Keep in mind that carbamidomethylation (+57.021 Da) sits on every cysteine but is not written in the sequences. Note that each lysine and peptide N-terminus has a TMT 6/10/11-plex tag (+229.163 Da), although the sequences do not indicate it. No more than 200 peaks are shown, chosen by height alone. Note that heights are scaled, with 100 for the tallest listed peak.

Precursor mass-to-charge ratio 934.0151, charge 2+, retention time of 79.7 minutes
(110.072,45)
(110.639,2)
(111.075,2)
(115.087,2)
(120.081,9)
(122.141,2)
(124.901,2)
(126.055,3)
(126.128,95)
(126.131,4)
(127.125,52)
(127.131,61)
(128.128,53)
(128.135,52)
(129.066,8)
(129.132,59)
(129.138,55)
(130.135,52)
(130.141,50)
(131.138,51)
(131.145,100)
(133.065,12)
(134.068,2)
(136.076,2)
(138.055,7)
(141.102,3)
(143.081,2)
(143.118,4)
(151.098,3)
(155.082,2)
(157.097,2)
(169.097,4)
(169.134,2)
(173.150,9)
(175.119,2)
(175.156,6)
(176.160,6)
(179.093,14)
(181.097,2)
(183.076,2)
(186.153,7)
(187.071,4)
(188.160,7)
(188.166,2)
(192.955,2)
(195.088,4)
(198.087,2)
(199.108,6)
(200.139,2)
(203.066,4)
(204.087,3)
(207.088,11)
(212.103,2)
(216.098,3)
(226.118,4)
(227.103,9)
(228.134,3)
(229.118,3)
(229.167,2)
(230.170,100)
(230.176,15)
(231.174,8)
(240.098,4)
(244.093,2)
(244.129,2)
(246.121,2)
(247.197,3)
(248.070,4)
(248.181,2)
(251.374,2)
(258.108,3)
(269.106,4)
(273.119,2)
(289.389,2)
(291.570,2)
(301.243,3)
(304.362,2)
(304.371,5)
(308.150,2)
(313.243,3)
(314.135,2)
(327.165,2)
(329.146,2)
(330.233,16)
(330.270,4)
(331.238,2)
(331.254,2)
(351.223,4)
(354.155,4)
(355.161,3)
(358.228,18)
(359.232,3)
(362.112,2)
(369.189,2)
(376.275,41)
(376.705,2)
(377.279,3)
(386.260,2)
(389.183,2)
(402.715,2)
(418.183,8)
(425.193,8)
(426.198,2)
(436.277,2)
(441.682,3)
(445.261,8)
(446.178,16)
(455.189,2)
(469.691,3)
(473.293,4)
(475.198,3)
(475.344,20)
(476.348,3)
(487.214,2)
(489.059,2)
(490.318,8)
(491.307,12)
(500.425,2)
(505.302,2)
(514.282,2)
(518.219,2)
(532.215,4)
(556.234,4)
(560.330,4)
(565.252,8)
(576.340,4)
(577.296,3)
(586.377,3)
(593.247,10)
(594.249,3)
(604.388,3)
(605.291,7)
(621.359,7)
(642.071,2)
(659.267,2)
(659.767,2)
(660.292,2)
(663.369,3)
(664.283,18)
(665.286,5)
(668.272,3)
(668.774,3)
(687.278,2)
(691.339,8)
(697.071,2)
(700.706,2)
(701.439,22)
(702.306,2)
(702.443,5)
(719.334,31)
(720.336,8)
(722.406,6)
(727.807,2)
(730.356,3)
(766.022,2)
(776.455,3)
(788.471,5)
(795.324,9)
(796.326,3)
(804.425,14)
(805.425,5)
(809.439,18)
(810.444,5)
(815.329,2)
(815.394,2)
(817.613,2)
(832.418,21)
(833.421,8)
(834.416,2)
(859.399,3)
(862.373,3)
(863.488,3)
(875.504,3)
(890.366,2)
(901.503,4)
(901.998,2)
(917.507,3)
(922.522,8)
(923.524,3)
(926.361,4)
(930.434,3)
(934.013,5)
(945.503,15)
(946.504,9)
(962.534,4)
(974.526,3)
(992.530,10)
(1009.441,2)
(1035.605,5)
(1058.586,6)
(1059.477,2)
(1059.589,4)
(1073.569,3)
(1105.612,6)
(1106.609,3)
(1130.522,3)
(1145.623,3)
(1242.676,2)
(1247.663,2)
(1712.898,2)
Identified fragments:
376.275  y(1)
490.318  y(2)
621.359  y(3)
722.406  y(4)
809.439  y(5)
922.522  y(6)
1035.605  y(7)
358.228  b(1)
445.261  b(2)
605.291  b(3)
719.334  b(4)
832.418  b(5)
945.503  b(6)
1058.586  b(7)
1145.623  b(8)
473.293  y(2)-NH3
702.306  b(4)-NH3
815.394  b(5)-NH3
330.233  a(1)
577.296  a(3)
691.339  a(4)
804.425  a(5)
917.507  a(6)
934.013  parent 2+
362.112  internal SCN
475.198  internal SCNI
230.170  intact tag
126.128  reporter ion
126.131  reporter ion
127.125  reporter ion
127.131  reporter ion
128.128  reporter ion
128.135  reporter ion
129.132  reporter ion
129.138  reporter ion
130.135  reporter ion
130.141  reporter ion
131.138  reporter ion
131.145  reporter ion
231.174  intact tag M+1
331.238  a(1) M+1
359.232  b(1) M+1
377.279  y(1) M+1
720.336  b(4) M+1
805.425  a(5) M+1
810.444  y(5) M+1
833.421  b(5) M+1
923.524  y(6) M+1
946.504  b(6) M+1
1059.589  b(7) M+1
Possible identities:
* QSCNILISTMNK (99%)
PTMs: only the fixed ones
Chemical formula: C73[13C]8H141N19[15N]2O24S2
Mass error: +2.5 ppm
Matched intensity: 63%
Cleavages seen: 11 of 11
Organism: Homo sapiens
Observed mass: 1866.016 Da

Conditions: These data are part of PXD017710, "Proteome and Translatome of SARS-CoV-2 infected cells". Taxon: Homo sapiens. Sample details: run type: fraction series; material: cells; fraction: 7. Protein cleavage by trypsin. MS instrument: Q Exactive HF | fragmentation: HCD.